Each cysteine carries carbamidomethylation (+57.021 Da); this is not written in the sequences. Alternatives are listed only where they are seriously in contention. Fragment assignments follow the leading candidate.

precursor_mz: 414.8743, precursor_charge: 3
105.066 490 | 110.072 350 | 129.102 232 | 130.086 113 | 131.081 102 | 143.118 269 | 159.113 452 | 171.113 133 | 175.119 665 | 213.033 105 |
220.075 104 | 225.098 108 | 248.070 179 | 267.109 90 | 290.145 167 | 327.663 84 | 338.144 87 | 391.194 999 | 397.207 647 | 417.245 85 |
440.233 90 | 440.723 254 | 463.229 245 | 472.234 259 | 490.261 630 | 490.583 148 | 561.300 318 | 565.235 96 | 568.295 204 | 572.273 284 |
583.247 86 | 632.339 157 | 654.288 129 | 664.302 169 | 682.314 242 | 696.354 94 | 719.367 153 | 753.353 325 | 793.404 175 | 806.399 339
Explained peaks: 175.119 is y(1) | 290.145 is y(2) | 391.194 is y(3) | 490.261 is y(4) | 561.300 is y(5) | 632.339 is y(6) | 719.367 is y(7) | 806.399 is y(8) | 472.234 is y(9)(2+) | 572.273 is y(11)(2+) | 171.113 is b(2) | 682.314 is b(7) | 753.353 is b(8) | 463.229 is y(9)-H2O(2+) | 664.302 is b(7)-H2O | 143.118 is a(2) | 225.098 is internal-HS | 267.109 is internal-EH | 338.144 is internal-AEH | 110.072 is imm. H
Plausible peptides:
#1 VAEHSSAAVTDR: 99%
PTMs: none
Calculated monoisotopic mass: 1241.6000 Da
Share of listed intensity explained: 61%
Bond coverage: 11 of 11
Protein: GAP45 (BN1205_064420, A0A0F7V9A2)
Position in protein: 180-191
Species: Toxoplasma gondii

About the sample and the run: The analysed material came from Toxoplasma gondii RH. The sample: strain: RH Δku80 TATi; material: tachyzoites; treatment: biotin; dose: 150 µM; time: 24 h; medium: ED1 medium in human foreskin fibroblasts; extract: streptavidin pulldown. Cleaved with trypsin. Data acquired on Q Exactive.